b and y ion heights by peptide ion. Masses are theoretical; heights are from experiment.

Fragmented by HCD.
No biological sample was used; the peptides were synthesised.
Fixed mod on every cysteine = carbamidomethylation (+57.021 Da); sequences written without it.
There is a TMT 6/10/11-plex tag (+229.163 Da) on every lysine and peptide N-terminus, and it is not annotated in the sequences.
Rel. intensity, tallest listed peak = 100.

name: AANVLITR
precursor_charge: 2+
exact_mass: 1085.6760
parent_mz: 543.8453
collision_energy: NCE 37
mzs: [175.119, 276.167, 301.207, 372.244, 389.251, 486.287, 502.335, 585.356, 601.403, 698.440, 715.446, 786.483, 811.524, 912.572]
intensities: [74, 10, 20, 12, 5, 47, 7, 100, 6, 97, 10, 26, 30, 15]
assignment: ["y1", "y2", "b1", "b2", "y3", "b3", "y4", "b4", "y5", "b5", "y6", "y7", "b6", "b7"]

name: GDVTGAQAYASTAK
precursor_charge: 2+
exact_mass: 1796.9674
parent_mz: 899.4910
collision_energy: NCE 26
mzs: [287.192, 376.276, 402.219, 447.313, 501.287, 548.361, 602.335, 635.393, 659.356, 706.430, 730.393, 858.452, 869.493, 929.489, 940.530, 1068.589, 1092.552, 1139.626, 1196.647, 1297.695, 1396.763, 1422.706]
intensities: [7, 58, 100, 33, 50, 24, 44, 45, 17, 40, 36, 38, 40, 31, 33, 19, 24, 6, 16, 15, 15, 4]
assignment: ["b1", "y1", "b2", "y2", "b3", "y3", "b4", "y4", "b5", "y5", "b6", "b7", "y6", "b8", "y7", "y8", "b9", "y9", "y10", "y11", "y12", "b13"]

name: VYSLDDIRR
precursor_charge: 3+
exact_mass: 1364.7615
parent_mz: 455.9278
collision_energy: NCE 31
mzs: [175.119, 222.656, 280.169, 329.239, 331.220, 337.683, 394.225, 437.741, 444.304, 492.302, 519.272, 559.331, 579.334, 596.332, 674.358, 692.418, 807.445, 922.472]
intensities: [13, 100, 29, 8, 1, 2, 1, 1, 2, 9, 6, 2, 17, 6, 2, 3, 12, 26]
assignment: ["y1", "y3 2+", "y4 2+", "b1", "y2", "y5 2+", "y6 2+", "y7 2+", "y3", "b2", "y8 2+", "y4", "b3", "b8 2+", "y5", "b4", "b5", "b6"]

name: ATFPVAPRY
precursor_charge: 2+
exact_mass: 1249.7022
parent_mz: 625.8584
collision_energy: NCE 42
mzs: [182.081, 301.207, 338.182, 402.255, 435.235, 506.272, 535.321, 549.323, 605.341, 646.376, 702.393, 745.445, 816.482, 849.462, 950.509]
intensities: [3, 34, 2, 47, 18, 8, 5, 100, 3, 10, 19, 26, 15, 8, 9]
assignment: ["y1", "b1", "y2", "b2", "y3", "y4", "b8 2+", "b3", "y5", "b4", "y6", "b5", "b6", "y7", "y8"]

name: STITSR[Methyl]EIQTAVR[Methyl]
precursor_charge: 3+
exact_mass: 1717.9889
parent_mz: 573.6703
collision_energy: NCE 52
mzs: [189.135, 288.203, 317.202, 359.240, 418.250, 445.269, 460.288, 509.790, 531.334, 588.346, 630.361, 632.382, 701.430, 719.414, 830.473]
intensities: [100, 7, 23, 6, 56, 4, 10, 9, 25, 15, 6, 14, 11, 5, 7]
assignment: ["y1", "y2", "b1", "y3", "b2", "b6 2+", "y4", "b7 2+", "b3", "y5", "b9 2+", "b4", "y6", "b5", "y7"]

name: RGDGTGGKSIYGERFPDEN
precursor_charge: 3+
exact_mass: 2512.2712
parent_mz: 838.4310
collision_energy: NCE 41
mzs: [133.061, 262.103, 279.664, 377.130, 386.271, 443.293, 474.183, 558.320, 594.349, 615.341, 621.251, 637.865, 694.407, 775.938, 777.353, 804.449, 830.432, 868.970, 963.417, 978.487, 1126.480]
intensities: [18, 3, 13, 4, 40, 10, 28, 100, 11, 12, 10, 16, 21, 12, 10, 7, 14, 26, 5, 8, 5]
assignment: ["y1", "y2", "b3 2+", "y3", "b1", "b2", "y4", "b3", "b8 2+", "b4", "y5", "b9 2+", "b10 2+", "b11 2+", "y6", "b12 2+", "b7", "b13 2+", "y8", "y16 2+", "y9"]

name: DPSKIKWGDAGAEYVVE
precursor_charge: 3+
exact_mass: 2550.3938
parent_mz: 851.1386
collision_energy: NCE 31
mzs: [148.060, 247.129, 345.197, 346.197, 678.945, 771.984, 800.495, 858.008, 893.527, 922.038, 957.556, 1022.078, 1103.609, 1104.109, 1153.143, 1202.678]
intensities: [37, 90, 68, 11, 21, 11, 5, 58, 5, 11, 21, 84, 100, 90, 63, 5]
assignment: ["y1", "y2", "b1", "y3", "b6 2+", "b7 2+", "b8 2+", "b9 2+", "b10 2+", "b11 2+", "b12 2+", "b13 2+", "b14 2+", "y16 2+", "b15 2+", "b16 2+"]

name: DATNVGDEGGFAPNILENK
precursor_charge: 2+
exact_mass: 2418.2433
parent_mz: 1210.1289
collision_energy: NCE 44
mzs: [345.197, 376.276, 416.234, 490.319, 517.282, 619.361, 631.325, 730.393, 732.445, 787.415, 845.529, 902.442, 959.572, 1031.484, 1056.625, 1088.506, 1145.527, 1292.596, 1363.633]
intensities: [100, 29, 51, 30, 47, 17, 87, 25, 16, 11, 5, 35, 2, 9, 10, 8, 16, 6, 4]
assignment: ["b1", "y1", "b2", "y2", "b3", "y3", "b4", "b5", "y4", "b6", "y5", "b7", "y6", "b8", "y7", "b9", "b10", "b11", "b12"]

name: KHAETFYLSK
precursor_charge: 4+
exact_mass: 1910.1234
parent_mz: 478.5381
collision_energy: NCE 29
mzs: [232.158, 288.700, 308.860, 342.543, 362.747, 376.276, 391.566, 398.266, 462.787, 463.308, 513.311, 576.392, 586.845, 668.377, 724.919, 739.455]
intensities: [3, 2, 3, 5, 2, 18, 2, 2, 11, 82, 38, 24, 100, 63, 4, 5]
assignment: ["y2 2+", "y3 2+", "b4 3+", "b5 3+", "b2 2+", "y1", "b6 3+", "b3 2+", "b4 2+", "y2", "b5 2+", "y3", "b6 2+", "b7 2+", "b8 2+", "y4"]